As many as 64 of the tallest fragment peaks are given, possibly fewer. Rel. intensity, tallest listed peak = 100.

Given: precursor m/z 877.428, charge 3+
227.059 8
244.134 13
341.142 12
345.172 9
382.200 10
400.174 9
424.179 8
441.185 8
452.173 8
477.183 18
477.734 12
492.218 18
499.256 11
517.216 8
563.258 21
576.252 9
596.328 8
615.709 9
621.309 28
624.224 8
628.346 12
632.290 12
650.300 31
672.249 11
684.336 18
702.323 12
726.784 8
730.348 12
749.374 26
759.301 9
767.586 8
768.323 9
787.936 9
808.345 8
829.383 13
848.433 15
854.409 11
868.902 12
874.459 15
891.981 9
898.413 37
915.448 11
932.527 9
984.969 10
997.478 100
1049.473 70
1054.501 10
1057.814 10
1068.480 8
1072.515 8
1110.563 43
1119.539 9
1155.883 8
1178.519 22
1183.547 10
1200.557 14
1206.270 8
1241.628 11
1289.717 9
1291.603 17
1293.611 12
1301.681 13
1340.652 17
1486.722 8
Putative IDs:
#1 TPEIQEEAVLMVLENGQVSAEESK [90%]
Intensity explained: 32%
Organism: Mus musculus
Neutral mass: 2629.262 Da
Fragment annotation:
345.172,y3-H2O
563.258,y5
632.290,y6-H2O
650.300,y6
749.374,y7
898.413,b8
997.478,b9
1110.563,b10
1241.628,b11
1340.652,b12

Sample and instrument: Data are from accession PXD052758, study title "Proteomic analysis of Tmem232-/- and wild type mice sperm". The sample derives from Mus musculus. The digesting enzyme was trypsin. Acquisition instrument: timsTOF Pro. The software merged each recognised isotope cluster into one peak at charge 1.